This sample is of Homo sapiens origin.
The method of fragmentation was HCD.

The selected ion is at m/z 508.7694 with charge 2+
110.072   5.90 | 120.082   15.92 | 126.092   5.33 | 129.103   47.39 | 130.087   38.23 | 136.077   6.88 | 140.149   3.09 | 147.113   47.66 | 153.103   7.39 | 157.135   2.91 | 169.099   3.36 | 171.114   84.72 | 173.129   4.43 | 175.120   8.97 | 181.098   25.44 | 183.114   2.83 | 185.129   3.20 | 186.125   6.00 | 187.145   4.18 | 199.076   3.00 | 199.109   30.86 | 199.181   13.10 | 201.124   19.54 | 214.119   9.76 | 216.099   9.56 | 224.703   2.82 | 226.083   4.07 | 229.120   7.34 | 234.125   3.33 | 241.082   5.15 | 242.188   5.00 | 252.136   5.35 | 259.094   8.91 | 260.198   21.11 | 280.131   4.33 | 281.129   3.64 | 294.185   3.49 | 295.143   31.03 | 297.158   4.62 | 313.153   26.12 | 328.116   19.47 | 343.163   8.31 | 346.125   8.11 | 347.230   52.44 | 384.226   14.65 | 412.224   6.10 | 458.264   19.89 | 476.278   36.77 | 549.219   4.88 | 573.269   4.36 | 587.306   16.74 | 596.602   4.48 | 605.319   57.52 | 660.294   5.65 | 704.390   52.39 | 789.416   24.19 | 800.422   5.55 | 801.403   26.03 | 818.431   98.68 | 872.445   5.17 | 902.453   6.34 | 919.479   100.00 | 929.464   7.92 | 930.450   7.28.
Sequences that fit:
* PTNVEESLK, probability 0.99
PTMs: none; Theoretical neutral mass: 1015.5186 Da; Error: +5.6 ppm; Intensity explained: 84%; Backbone bonds with an ion: 8 of 8; Observed mass: 1015.524 Da
Labelled peaks:
110.072   5.90 none | 120.082   15.92 none | 126.092   5.33 none | 129.103   47.39 y_1-H2O | 130.087   38.23 y_1-NH3 | 136.077   6.88 none | 140.149   3.09 none | 147.113   47.66 y_1 | 153.103   7.39 none | 157.135   2.91 none | 169.099   3.36 none | 171.114   84.72 a_2 | 173.129   4.43 SL-CO internal | 175.120   8.97 none | 181.098   25.44 b_2-H2O | 183.114   2.83 SL-H2O internal | 185.129   3.20 none | 186.125   6.00 NV-CO internal | 187.145   4.18 none | 199.076   3.00 none | 199.109   30.86 b_2 | 199.181   13.10 none | 201.124   19.54 SL internal | 214.119   9.76 NV internal | 216.099   9.56 TN internal | 224.703   2.82 none | 226.083   4.07 none | 229.120   7.34 VE internal | 234.125   3.33 none | 241.082   5.15 EE-H2O internal | 242.188   5.00 y_2-H2O | 252.136   5.35 none | 259.094   8.91 EE internal | 260.198   21.11 y_2 | 280.131   4.33 none | 281.129   3.64 none | 294.185   3.49 none | 295.143   31.03 b_3-H2O | 297.158   4.62 none | 313.153   26.12 b_3 | 328.116   19.47 EES-H2O internal | 343.163   8.31 NVE internal | 346.125   8.11 EES internal | 347.230   52.44 y_3 | 384.226   14.65 a_4 | 412.224   6.10 b_4 | 458.264   19.89 y_4-H2O | 476.278   36.77 y_4 | 549.219   4.88 none | 573.269   4.36 none | 587.306   16.74 y_5-H2O | 596.602   4.48 none | 605.319   57.52 y_5 | 660.294   5.65 none | 704.390   52.39 y_6 | 789.416   24.19 none | 800.422   5.55 y_7-H2O | 801.403   26.03 y_7-NH3 | 818.431   98.68 y_7 | 872.445   5.17 none | 902.453   6.34 y_8-NH3 | 919.479   100.00 y_8 | 929.464   7.92 none | 930.450   7.28 none.